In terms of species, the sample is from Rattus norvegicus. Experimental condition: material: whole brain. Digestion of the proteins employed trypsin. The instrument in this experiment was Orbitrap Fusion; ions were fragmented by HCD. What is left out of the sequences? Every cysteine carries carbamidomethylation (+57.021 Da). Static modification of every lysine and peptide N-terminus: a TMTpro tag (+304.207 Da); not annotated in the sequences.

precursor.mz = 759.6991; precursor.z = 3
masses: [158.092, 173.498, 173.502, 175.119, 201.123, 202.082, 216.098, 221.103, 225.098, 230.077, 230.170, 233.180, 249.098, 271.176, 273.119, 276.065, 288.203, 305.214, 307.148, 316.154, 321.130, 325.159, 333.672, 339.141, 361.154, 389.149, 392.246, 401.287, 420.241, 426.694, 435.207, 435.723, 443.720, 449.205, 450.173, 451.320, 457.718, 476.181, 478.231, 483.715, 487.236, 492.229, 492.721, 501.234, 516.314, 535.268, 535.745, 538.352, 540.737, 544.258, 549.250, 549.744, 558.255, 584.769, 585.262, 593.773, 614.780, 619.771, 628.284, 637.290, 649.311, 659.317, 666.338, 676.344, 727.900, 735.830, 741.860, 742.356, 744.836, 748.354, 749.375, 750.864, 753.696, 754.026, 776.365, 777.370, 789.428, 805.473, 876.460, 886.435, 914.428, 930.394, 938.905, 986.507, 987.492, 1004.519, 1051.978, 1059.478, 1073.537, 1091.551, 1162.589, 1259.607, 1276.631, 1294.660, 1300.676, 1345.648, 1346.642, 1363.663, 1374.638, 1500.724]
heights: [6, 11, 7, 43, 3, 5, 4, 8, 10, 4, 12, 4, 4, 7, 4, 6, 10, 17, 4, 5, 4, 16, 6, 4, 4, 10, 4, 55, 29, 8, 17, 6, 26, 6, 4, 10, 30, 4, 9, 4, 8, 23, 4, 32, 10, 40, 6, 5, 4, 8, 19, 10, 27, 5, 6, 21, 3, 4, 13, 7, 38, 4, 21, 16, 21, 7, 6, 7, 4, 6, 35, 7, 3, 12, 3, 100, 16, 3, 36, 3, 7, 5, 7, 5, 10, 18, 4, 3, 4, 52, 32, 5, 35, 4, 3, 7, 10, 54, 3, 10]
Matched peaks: [(175.119, "y1 +R"), (288.203, "y2 +I"), (401.287, "y3 +I"), (516.314, "y4 +D"), (676.344, "y5 +C"), (789.428, "y6 +L"), (876.460, "y7 +S"), (1004.519, "y8 +Q"), (1091.551, "y9 +S"), (1162.589, "y10 +A"), (1276.631, "y11 +N"), (1363.663, "y12 +S"), (1500.724, "y13 +H"), (750.864, "y13²⁺"), (420.241, "b1 +D"), (535.268, "b2 +D"), (649.311, "b3 +N"), (777.370, "b4 +Q"), (914.428, "b5 +H"), (457.718, "b5²⁺"), (501.234, "b6²⁺ +S"), (558.255, "b7²⁺ +N"), (593.773, "b8²⁺ +A"), (637.290, "b9²⁺ +S"), (744.836, "b11²⁺ +QS"), (938.905, "b14²⁺ +LCD"), (158.092, "y1-NH3"), (271.176, "y2-NH3"), (659.317, "y5-NH3"), (986.507, "y8-H2O"), (987.492, "y8-NH3"), (1073.537, "y9-H2O"), (1259.607, "y11-NH3"), (1345.648, "y12-H2O"), (1346.642, "y12-NH3"), (741.860, "y13-H2O²⁺"), (742.356, "y13-NH3²⁺"), (449.205, "b5-NH3²⁺"), (492.229, "b6-H2O²⁺"), (492.721, "b6-NH3²⁺"), (549.250, "b7-H2O²⁺"), (549.744, "b7-NH3²⁺"), (584.769, "b8-H2O²⁺"), (585.262, "b8-NH3²⁺"), (628.284, "b9-H2O²⁺"), (735.830, "b11-H2O²⁺"), (930.394, "b14-NH3²⁺"), (392.246, "a1"), (749.375, "a4"), (886.435, "a5"), (753.696, "prec-H2O³⁺"), (754.026, "prec-NH3³⁺"), (201.123, "internal SL"), (202.082, "internal SN"), (216.098, "internal SQ"), (225.098, "internal HS"), (230.077, "internal DN"), (273.119, "internal SNA"), (276.065, "internal CD"), (321.130, "internal HSN-H2O"), (339.141, "internal HSN"), (361.154, "internal SLC"), (389.149, "internal LCD"), (476.181, "internal SLCD"), (305.214, "intact tag")]
Leading candidate: DDNQHSNASQSLCDIIR (99%)
Calculated mass: 2276.0776 Da
Precursor mass error: -0.9 ppm
Bonds covered: 16 of 16
Protein match: Protein phosphatase 6, regulatory subunit 1 (Ppp6r1, A0ABK0LTU6)
Precursor neutral mass: 2276.075 Da
Order taken from the database: none